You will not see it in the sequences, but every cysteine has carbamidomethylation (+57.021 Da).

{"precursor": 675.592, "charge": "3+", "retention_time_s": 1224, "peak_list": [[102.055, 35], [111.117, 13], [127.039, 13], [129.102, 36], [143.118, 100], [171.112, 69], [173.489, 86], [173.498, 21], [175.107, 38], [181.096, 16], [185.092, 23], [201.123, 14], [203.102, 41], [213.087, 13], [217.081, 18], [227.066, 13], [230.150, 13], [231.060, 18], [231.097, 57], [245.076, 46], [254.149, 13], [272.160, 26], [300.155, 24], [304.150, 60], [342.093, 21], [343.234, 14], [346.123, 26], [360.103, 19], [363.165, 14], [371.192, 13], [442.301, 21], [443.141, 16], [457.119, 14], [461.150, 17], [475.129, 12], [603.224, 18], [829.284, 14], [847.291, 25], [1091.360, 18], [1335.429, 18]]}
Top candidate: AVTEDDEDEDDDKEDEVG
Probability correct: 60%
Also possible: n/a
Fragment annotation:
- 102.055: Imm-E
- 143.118: a2
- 171.112: b2
- 175.107: y2
- 254.149: b3-18
- 272.160: b3
- 304.150: y3
- 342.093: internal EDD-18
- 346.123: internal TED
- 360.103: internal EDD
- 461.150: internal TEDD
- 475.129: internal DDED

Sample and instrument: The digesting enzyme was trypsin. Peptides were fragmented with HCD and the spectra were recorded on Orbitrap Fusion.